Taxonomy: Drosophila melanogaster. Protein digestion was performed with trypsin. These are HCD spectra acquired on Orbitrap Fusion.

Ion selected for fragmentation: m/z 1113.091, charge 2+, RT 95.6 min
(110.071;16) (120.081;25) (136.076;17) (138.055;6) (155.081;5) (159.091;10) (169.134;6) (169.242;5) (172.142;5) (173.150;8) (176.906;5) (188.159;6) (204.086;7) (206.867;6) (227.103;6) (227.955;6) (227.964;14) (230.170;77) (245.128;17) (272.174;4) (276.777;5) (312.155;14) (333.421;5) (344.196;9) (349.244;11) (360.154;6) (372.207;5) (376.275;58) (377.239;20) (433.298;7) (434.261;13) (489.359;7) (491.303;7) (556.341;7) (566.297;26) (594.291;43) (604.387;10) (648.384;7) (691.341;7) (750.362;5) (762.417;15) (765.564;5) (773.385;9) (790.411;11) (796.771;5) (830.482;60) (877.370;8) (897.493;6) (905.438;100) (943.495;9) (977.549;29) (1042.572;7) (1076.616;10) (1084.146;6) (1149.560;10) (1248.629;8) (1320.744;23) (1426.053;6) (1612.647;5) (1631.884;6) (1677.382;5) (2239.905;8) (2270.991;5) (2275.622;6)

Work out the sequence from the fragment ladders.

The precursor ion (m/z 1113.091, charge 2+) has a neutral mass of 2224.167 Da.

y ladder, starting at 19.018 for water plus a proton, read from the C-terminus:
y1 376.275: +357.257 = K(+229.16)
y2 491.303: +115.028 = D
y3 604.387: +113.084 = L/I
y5 830.482: +226.095 = a gap that may be E + P (this step gives no order)
y6 977.549: +147.067 = F
y7 1076.616: +99.067 = V
y9 1320.744: +244.128 = a gap that may be F + P, or L/I + M (this step gives no order)
y(n) 1631.884: +311.140 = a stretch that the mass alone does not identify
End of the y ladder to MH+: 593.29 = a stretch that the mass alone does not identify

b ladder, starting at 1.007 for a proton, read from the N-terminus:
b1 377.239: +376.232 = F with the terminal +229.16
b2 434.261: +57.022 = G
b3 594.291: +160.030 = C(+57.02)
b4 691.341: +97.050 = P
b5 790.411: +99.070 = V
b6 905.438: +115.027 = D
b8 1149.560: +244.122 = a gap that may be F + P, or L/I + M (this step gives no order)
b9 1248.629: +99.069 = V

So far the sequence reads [TMT6plex]-FGC[Carbamidomethyl]PVD[gap 244.122]VF[gap 226.095]LDK[TMT6plex], with masses in place of the unread parts. Read L as L or I.

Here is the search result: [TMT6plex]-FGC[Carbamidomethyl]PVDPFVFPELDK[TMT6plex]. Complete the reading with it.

244.122 = PF (calculated 244.121)
226.095 = PE (calculated 226.095)
Its calculated mass is 2224.164 Da, and the precursor gives 2224.167.

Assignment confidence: secure, 99%
Peaks accounted for: 905.438 b_6, 230.170 cleaved tag, 830.482 y_5, 376.275 y_1, 594.291 b_3, 977.549 y_6, 566.297 a_3, 120.081 immonium F, 1320.744 y_9, 377.239 b_1, 245.128 int(PF), 762.417 a_5, 312.155 int(PVD), 434.261 b_2, 349.244 a_1, 790.411 b_5, 1149.560 b_8, 1076.616 y_7, 604.387 y_3, 344.196 int(PFV), 1248.629 b_9, 491.303 y_2, 691.341 b_4, 227.103 int(PE), 1631.884 y_12, 360.154 int(DPF)